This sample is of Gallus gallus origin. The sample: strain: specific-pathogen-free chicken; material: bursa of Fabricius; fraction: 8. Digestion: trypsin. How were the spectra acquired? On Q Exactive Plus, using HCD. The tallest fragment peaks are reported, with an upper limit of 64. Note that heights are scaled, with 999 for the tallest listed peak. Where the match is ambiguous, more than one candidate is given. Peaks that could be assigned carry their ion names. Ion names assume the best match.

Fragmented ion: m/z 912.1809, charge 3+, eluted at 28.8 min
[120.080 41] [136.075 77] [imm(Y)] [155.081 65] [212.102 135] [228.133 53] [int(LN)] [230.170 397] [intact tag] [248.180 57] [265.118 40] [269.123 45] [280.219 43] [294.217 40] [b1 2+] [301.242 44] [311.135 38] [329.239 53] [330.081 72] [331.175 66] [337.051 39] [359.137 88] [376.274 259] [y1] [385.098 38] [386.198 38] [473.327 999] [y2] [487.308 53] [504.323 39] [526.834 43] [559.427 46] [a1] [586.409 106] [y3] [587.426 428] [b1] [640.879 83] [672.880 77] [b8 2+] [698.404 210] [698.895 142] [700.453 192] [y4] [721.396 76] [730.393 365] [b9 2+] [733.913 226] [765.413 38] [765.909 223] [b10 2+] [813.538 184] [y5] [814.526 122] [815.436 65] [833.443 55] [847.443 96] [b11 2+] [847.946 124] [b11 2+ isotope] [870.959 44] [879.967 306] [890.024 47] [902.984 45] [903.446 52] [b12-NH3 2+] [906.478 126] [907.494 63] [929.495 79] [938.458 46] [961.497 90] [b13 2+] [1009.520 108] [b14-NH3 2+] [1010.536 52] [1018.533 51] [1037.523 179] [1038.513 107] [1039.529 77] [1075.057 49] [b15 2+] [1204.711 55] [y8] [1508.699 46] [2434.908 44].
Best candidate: [TMT6plex]-K[TMT6plex]PPTM[Oxidation]SIDDAYEVLNLPK[TMT6plex]
Confidence: 99%
Molecular formula: C115[13C]12H207N24[15N]3O36S
Theoretical neutral mass: 2733.5231 Da
Precursor error: -0.8 ppm
Taxon: Gallus gallus
Neutral mass: 2733.521 Da
Residues the ladder does not order: P2-D8, E12-V13